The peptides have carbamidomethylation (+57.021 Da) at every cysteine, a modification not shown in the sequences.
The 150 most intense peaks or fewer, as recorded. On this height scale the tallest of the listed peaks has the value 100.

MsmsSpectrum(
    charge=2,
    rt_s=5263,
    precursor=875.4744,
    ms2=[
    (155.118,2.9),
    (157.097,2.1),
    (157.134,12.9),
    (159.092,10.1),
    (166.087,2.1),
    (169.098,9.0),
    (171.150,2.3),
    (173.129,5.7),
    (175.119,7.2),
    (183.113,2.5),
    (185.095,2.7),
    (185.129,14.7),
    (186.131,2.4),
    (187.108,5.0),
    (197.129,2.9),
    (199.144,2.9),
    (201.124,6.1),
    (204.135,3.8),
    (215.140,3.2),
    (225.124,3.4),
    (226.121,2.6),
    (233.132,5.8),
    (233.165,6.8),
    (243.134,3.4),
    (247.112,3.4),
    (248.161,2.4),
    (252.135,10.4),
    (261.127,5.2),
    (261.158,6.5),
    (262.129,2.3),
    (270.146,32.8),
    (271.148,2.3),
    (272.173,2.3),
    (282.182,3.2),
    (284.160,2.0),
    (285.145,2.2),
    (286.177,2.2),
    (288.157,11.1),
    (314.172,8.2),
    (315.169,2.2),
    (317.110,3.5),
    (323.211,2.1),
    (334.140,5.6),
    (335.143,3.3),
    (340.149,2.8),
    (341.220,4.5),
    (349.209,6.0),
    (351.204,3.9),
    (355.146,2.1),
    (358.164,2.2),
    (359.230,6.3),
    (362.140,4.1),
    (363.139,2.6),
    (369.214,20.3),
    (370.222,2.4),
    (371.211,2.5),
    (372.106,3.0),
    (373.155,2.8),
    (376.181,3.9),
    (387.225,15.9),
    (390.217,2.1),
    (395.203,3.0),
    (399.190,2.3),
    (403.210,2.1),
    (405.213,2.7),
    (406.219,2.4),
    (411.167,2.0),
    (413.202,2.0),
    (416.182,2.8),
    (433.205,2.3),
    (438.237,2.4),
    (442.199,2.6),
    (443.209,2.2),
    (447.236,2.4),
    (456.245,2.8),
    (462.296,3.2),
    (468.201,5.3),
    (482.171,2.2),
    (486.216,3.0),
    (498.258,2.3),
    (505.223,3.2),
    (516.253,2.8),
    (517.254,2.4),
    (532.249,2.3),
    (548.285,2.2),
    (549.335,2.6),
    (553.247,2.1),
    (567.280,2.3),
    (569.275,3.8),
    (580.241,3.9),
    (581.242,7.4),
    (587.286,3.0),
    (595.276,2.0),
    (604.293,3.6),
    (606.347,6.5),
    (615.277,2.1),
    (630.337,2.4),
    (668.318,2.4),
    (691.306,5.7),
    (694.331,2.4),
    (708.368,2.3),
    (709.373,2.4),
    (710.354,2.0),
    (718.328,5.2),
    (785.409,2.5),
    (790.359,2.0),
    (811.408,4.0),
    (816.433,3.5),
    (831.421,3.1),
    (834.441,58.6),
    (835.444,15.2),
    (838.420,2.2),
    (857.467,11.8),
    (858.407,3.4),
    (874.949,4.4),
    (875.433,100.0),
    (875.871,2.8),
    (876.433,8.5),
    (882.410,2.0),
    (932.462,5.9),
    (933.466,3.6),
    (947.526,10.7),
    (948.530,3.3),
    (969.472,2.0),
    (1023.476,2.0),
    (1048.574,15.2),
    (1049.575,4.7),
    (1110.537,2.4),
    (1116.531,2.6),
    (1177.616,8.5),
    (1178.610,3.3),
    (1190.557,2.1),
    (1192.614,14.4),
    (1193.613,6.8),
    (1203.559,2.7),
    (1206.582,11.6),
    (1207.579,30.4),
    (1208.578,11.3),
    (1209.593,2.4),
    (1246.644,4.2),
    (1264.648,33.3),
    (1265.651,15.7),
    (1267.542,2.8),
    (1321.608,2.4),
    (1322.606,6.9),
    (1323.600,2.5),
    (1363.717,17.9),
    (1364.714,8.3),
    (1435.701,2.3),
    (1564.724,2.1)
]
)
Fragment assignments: 169.098 is b2-H2O, 171.150 is int. VV-CO, 173.129 is int. TV-CO, 183.113 is int. TV-H2O, 187.108 is b2, 197.129 is int. TL-H2O, 199.144 is int. VV, 201.124 is int. TV, 215.140 is int. TL, 248.161 is y2, 270.146 is b3-H2O, 271.148 is b3-H2O isotope, 286.177 is int. VVS, 288.157 is b3, 349.209 is y3, 359.230 is a4, 369.214 is b4-H2O, 373.155 is int. PMGS, 387.225 is b4, 462.296 is y4, 587.286 is int. PMGSIT, 606.347 is y6, 785.409 is b8-H2O, 816.433 is y8-H2O, 834.441 is y8, 835.444 is y8 isotope, 947.526 is y9, 948.530 is y9 isotope, 1048.574 is y10, 1049.575 is y10 isotope, 1177.616 is y11, 1178.610 is y11 isotope, 1246.644 is y12-H2O, 1264.648 is y12, 1265.651 is y12 isotope, 1363.717 is y13, 1364.714 is y13 isotope
Peptide: VSTVVSETLPMGSITTK - 99%
Mods: none; Formula: C75H132N18O27S; Theoretical neutral mass: 1748.9230 Da; Error: +6.4 ppm; Bond coverage: 12 of 16; Neutral mass: 1748.934 Da; Residues whose order the peaks leave open: V1-S2, P10-M11, G12-S13, T16-K17
Apparently also in the isolation window: ALELDPSNAEALEGYR [z=2] - 175.119 is y1, 185.129 is b2, 314.172 is b3, 395.203 is y3, 708.368 is y6, 1206.582 is y11, 1321.608 is y12

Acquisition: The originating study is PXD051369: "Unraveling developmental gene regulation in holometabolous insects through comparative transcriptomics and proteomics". The sample was sourced from Bombyx mori. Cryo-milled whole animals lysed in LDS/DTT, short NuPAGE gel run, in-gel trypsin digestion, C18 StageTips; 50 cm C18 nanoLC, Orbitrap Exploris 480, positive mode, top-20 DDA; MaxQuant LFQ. Conditions of this sample: material: whole animal; time: pupa, day 3 post-pupation; stage: pupa. Proteins were proteolysed with trypsin. Instrument: Orbitrap Exploris 480, HCD.